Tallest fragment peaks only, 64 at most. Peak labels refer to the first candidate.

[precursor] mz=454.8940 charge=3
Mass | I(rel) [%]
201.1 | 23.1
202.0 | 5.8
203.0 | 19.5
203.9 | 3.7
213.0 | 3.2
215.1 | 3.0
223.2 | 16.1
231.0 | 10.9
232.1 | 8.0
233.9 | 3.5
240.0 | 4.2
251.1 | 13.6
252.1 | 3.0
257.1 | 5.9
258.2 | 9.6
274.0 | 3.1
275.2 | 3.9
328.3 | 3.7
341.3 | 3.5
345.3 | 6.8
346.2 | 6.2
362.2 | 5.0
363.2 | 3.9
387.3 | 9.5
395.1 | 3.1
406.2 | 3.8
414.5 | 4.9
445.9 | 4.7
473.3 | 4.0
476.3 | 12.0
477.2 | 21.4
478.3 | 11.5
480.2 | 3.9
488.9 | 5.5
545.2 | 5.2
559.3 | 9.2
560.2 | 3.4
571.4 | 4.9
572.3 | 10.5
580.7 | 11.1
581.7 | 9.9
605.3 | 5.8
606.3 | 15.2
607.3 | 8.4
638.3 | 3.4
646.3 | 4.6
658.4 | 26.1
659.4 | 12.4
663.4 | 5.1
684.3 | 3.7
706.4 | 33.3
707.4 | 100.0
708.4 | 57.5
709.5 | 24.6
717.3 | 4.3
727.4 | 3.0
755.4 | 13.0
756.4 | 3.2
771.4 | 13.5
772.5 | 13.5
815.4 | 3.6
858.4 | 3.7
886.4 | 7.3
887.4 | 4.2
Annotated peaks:
* 203.0 = b2
* 258.2 = y2-NH3
* 274.0 = b3
* 275.2 = y2
* 387.3 = b4 or b7²⁺
* 406.2 = y3
* 477.2 = y4
* 488.9 = y8²⁺
* 580.7 = y10²⁺
* 638.3 = y11²⁺
* 658.4 = b6
* 659.4 = b6+i
* 755.4 = b7-H2O
* 756.4 = b7-H2O+i
* 886.4 = b8
* 887.4 = b8+i
Proposed sequence: SDAIDRDLAMQK (secure)
Modified residues: none; Calculated mass: 1361.6609 Da; Precursor error: -0.5 ppm; Share of listed intensity explained: 23%; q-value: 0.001

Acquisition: Species sampled: Arabidopsis thaliana. Sample conditions: genotype: DCS6 overexpression (YFP tag); treatment: immunoprecipitation bait DCS6 (YFP tag). Proteins were digested with trypsin. Spectra were acquired by HCD fragmentation; the instrument was Orbitrap Fusion. Low-resolution MS/MS; allow 0.5 m/z on fragment masses.